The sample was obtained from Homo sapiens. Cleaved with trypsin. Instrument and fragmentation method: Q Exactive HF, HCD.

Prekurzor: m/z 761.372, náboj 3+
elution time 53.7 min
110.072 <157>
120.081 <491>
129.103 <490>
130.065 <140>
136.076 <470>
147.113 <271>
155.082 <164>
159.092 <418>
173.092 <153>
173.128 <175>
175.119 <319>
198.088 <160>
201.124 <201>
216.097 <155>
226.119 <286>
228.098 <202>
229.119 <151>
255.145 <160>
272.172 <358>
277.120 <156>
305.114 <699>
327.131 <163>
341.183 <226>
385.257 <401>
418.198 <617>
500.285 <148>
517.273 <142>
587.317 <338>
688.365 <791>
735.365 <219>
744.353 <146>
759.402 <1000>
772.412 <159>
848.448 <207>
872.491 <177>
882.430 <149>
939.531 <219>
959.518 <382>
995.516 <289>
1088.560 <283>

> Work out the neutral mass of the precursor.
It comes to 2281.094 Da, via (m/z − 1.00728) × 3.

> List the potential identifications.
GGTESEMFNKLESIATSDIPR, probability 99%

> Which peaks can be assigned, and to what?
175.119: y1+, 272.172: y2+, 385.257: y3+, 500.285: y4+, 587.317: y5+, 688.365: y6+, 759.402: y7+, 872.491: y8+, 959.518: y9+, 1088.560: y10+, 216.097: b3+, 255.145: y2-NH3+, 198.088: b3-H2O+, 327.131: b4-H2O+, 155.082: internal AT-H2O, 173.092: internal AT, 173.128: internal SI-CO, 201.124: internal SI, 229.119: internal DI, 120.081: immonium F